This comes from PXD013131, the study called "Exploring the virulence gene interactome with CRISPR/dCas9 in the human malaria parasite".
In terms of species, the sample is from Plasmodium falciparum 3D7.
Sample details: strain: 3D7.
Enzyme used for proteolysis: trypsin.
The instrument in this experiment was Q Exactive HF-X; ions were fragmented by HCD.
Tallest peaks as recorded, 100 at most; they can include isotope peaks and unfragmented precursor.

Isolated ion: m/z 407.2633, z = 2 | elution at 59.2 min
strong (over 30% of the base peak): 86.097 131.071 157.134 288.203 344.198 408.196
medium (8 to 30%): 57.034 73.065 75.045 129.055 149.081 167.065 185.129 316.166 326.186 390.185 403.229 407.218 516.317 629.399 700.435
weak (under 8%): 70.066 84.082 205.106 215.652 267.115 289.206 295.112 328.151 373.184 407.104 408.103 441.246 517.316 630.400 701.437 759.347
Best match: IAILDIR (high, 99%)
Modified residues: none
Elemental formula: C37H68N10O10
Precursor error: +0.1 ppm
Intensity explained: 46%
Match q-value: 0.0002
From protein: Phosphatidylinositol 3- and 4-kinase, putative (PF3D7_0311300, O77353)
Stretches of unproven order: I6-R7
Interpreted peaks: y2 at 288.203, y3 at 403.229, y4 at 516.317, y5 at 629.399, y6 at 700.435, b2 at 185.129, a2 at 157.134, imm L/I at 86.097, y2 iso1 at 289.206, y4 iso1 at 517.316, y5 iso1 at 630.400, y6 iso1 at 701.437